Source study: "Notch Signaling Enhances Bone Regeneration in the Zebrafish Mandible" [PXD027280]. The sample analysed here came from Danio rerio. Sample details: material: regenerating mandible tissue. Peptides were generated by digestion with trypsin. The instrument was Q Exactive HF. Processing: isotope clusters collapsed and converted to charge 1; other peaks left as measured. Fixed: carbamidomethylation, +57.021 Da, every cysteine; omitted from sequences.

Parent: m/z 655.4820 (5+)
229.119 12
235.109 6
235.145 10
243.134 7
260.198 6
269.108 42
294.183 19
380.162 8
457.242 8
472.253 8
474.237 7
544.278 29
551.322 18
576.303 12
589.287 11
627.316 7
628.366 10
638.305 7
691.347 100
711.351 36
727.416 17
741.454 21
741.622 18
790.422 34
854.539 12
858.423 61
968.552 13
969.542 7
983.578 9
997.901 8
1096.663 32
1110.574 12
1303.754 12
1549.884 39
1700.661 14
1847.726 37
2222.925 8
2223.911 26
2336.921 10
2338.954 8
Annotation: y2 = 294.183 | y3 = 457.242 | y4 = 544.278 | y5 = 691.347 | y6 = 790.422 | b2 = 269.108 | b14 = 1700.661 | b15 = 1847.726 | b16²⁺ = 997.901 | b18 = 2222.925 | int. LD = 229.119 | int. FS = 235.109
Possible identities:
1. MHSEDSPDHHDHQFFFLDNM(ox)VFSYFK (prob. 90%)
Mods: oxidation on M20
Formula: C149H197N37O44S2
Calculated mass: 3272.3757 Da
Error: -0.6 ppm
Intensity explained: 42%
Bonds covered: 10 of 25
Protein: Hemopexin (hpx, Q6PHG2)
Position in protein: 108-133
Taxon: Danio rerio